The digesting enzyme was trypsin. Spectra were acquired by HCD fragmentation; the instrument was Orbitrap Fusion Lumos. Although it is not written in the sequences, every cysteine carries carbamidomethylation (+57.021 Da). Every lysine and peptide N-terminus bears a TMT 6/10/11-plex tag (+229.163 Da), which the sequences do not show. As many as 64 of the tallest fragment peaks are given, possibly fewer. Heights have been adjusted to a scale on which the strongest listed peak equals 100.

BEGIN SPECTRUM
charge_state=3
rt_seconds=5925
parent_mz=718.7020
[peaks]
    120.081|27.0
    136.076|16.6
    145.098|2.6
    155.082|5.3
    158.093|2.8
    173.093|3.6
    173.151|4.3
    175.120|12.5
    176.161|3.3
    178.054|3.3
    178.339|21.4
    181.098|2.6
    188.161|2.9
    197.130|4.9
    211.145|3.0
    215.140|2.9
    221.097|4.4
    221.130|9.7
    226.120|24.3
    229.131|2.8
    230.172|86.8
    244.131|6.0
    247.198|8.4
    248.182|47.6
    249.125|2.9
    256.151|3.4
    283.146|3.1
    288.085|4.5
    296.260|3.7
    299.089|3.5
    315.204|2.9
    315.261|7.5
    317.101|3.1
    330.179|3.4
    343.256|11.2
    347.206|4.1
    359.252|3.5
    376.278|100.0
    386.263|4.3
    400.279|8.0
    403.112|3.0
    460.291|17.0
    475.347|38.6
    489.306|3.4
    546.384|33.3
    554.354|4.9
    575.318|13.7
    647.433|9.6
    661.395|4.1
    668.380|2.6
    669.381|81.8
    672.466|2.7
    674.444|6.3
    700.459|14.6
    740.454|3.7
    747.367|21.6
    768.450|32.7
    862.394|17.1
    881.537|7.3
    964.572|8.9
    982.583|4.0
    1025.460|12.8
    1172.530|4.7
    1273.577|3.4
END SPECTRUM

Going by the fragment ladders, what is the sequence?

The 3+ precursor at m/z 718.7020 corresponds to a neutral mass of 2153.084 Da.

The y-ion series, read from the C-terminus, with a start of 19.018 (water plus a proton):
y1 175.120: +156.102 = R
y3 347.206: +172.086 = possibly A + T (order not shown)
y4 460.291: +113.085 = L/I
y5 575.318: +115.027 = D
y7 747.367: +172.049 = possibly D + G (order not shown)
y8 862.394: +115.027 = D
y9 1025.460: +163.066 = Y
y10 1172.530: +147.070 = F
y11 1273.577: +101.047 = T
Gap from the last y ion to MH+: 880.51 = an unread stretch

From a start of one proton (1.007), the b ions read from the N-terminal end:
b1 343.256: +342.249 = L/I with the terminal +229.16
b2 400.279: +57.023 = G
b4 554.354: +154.075 = possibly G + P (order not shown)
b5 669.381: +115.027 = D
b6 768.450: +99.069 = V
b7 881.537: +113.087 = L/I
b8 982.583: +101.046 = T

Combined: LG{154.075}DVLTFYD{172.049}DL{172.086}R. These steps give only the mass of each gap. L stands for leucine or isoleucine, which have the same mass.

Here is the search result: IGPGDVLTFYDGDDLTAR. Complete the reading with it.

154.075 Da is PG, whose residues add up to 154.074.
172.049 Da is GD, whose residues add up to 172.048.
172.086 Da is TA, whose residues add up to 172.085.
Its calculated mass is 2153.084 Da, and the precursor gives 2153.084.

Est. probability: 99%
Assigned peaks:
| m/z | ion |
|---|---|
| 230.172 | whole tag |
| 669.381 | b5 |
| 768.450 | b6 |
| 120.081 | immonium F |
| 747.367 | y7 |
| 862.394 | y8 |
| 460.291 | y4 |
| 136.076 | immonium Y |
| 575.318 | y5 |
| 1025.460 | y9 |
| 175.120 | y1 |
| 343.256 | b1 |
| 964.572 | b8-H2O |
| 400.279 | b2 |
| 315.261 | a1 |
| 881.537 | b7 |
| 554.354 | b4 |
| 1172.530 | y10 |
| 288.085 | internal-DGD |
| 347.206 | y3 |
| 982.583 | b8 |
| 740.454 | a6 |
| 1273.577 | y11 |
| 330.179 | y3-NH3 |
| 403.112 | internal-DGDD |
| 229.131 | y2-NH3 |
| 158.093 | y1-NH3 |